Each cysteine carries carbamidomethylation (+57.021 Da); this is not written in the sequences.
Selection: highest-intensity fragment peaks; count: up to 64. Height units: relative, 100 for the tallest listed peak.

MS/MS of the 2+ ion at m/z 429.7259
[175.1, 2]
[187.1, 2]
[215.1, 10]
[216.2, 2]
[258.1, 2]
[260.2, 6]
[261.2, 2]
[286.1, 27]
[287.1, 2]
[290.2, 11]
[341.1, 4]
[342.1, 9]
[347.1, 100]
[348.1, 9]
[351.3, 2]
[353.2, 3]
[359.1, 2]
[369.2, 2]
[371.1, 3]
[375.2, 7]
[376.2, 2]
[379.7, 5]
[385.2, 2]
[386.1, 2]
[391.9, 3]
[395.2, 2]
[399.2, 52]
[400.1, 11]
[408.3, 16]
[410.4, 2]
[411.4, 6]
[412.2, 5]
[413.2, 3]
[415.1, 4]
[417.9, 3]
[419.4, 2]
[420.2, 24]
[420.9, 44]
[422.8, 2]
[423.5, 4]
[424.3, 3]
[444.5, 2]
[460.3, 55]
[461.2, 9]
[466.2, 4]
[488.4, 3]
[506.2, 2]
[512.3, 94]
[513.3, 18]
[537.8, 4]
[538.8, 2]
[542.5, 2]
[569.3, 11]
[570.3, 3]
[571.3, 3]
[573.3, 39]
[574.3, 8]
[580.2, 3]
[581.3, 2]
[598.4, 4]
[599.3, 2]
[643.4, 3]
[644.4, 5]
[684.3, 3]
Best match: (carb)-GGGALLGDR, probability 90%
Mods: carbamylation on the N-terminus; Theoretical neutral mass: 857.4355 Da; Precursor error: +2.0 ppm; Matched intensity: 74%; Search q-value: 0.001; Precursor neutral mass: 857.437 Da; Order not fixed by the main ion series: D8-R9
Fragment annotation: 347.1 is y3 | 512.3 is b6 | 460.3 is y4 | 399.2 is b5 | 420.9 is parent-H2O++ | 573.3 is y5 | 286.1 is b4 | 513.3 is b6 isotope | 290.2 is y2 | 400.1 is b5 isotope | 569.3 is b7 | 215.1 is b3 | 461.2 is y4 isotope | 574.3 is y5 isotope | 379.7 is y8++ | 644.4 is y6 | 570.3 is b7 isotope | 258.1 is a4

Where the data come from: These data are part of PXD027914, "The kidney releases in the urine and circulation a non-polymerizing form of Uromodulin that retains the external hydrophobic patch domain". Sample organism: Homo sapiens. Conditions of this sample: method: Orbitrap Fusion Lumos, trypsin digest, CID. The proteins underwent trypsin digestion. For these spectra the fragmentation method was CID. Fragment masses are of low resolution, good to about 0.5 m/z.